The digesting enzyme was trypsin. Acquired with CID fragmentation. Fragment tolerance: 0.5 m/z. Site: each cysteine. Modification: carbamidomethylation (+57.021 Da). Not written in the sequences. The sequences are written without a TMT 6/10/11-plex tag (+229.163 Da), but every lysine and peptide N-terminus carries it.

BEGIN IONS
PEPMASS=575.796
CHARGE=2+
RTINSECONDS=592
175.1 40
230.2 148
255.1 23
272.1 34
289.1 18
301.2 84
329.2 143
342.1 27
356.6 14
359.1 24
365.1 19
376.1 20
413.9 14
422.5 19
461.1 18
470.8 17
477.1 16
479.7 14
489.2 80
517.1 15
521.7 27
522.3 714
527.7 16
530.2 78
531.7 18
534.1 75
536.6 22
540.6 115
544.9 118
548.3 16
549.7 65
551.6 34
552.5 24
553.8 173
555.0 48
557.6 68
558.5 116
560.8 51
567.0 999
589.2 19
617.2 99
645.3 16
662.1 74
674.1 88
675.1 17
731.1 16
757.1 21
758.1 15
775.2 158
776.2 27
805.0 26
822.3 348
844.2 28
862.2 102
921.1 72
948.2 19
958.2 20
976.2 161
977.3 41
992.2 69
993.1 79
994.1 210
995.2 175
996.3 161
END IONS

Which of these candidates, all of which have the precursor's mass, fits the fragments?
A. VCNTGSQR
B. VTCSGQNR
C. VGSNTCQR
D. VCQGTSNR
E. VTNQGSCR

Candidate D, VCQGTSNR.

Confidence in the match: secure, 99%
Fragment ions:
y1	175.1
y4-H2O++	230.2
y2-NH3	272.1
a1	301.2
b1	329.2
y3-NH3	359.1
y3	376.1
b2	489.2
y5	534.1
prec-H2O++	567.0
b3	617.2
y6	662.1
b4	674.1
b4 13C	675.1
b5-H2O	757.1
b5	775.2
b5 13C	776.2
y7	822.3
b6-H2O	844.2
b6	862.2
b7-H2O	958.2
b7	976.2
b7 13C	977.3